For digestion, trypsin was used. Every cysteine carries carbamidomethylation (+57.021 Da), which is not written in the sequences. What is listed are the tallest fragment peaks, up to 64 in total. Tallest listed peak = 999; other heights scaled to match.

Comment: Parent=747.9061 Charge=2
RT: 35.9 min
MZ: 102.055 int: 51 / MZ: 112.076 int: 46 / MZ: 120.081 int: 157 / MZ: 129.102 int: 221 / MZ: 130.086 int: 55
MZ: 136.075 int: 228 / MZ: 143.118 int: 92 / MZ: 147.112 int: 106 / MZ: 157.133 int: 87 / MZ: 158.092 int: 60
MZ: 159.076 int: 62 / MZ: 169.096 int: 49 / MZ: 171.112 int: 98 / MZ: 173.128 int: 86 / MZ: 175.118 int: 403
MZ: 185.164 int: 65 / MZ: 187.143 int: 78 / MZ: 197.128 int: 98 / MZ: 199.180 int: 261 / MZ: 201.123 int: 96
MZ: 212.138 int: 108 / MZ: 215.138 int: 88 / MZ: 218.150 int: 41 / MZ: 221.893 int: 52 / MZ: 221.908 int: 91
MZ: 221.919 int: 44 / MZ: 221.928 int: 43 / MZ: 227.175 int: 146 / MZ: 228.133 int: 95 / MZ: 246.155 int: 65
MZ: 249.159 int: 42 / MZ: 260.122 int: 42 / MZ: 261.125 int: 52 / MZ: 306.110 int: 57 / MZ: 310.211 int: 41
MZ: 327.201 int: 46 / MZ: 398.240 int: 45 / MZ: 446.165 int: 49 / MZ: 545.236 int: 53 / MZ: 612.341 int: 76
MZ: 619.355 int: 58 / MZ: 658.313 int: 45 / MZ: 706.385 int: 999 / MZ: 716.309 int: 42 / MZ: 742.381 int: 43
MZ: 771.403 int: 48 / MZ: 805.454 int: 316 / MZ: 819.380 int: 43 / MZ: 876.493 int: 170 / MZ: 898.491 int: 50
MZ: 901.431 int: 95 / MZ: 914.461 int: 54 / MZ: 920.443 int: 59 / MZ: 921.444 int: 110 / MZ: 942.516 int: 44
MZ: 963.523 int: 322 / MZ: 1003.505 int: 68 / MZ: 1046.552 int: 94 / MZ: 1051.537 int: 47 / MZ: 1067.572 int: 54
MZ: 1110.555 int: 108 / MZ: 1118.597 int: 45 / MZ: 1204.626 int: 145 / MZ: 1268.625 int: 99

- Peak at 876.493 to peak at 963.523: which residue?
  The distance between the peaks is 87.030, which fits the residue mass of serine (S), 87.032.

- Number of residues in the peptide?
  Length: 14 residues.

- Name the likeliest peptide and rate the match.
  LLGTM[Oxidation]SAVPTSFVR
Certainty: 0.99

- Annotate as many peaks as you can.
  y1 +R = 175.118 | y6 = 706.385 | y7 +V = 805.454 | y8 +A = 876.493 | y9 +S = 963.523 | y10 +M[Oxidation] = 1110.555 | y12 +GT = 1268.625 | b2 +LL = 227.175 | y1-NH3 = 158.092 | y10-CH4SO = 1046.552 | y12-CH4SO = 1204.626 | b8-H2O = 771.403 | a2 = 199.180 | int LG-CO = 143.118 | int GT = 159.076 | int LG = 171.112 | int VP = 197.128 | int GTM[Oxidation] = 306.110 | immonium F = 120.081

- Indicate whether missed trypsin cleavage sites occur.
  No, none.

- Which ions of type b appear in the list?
  b2.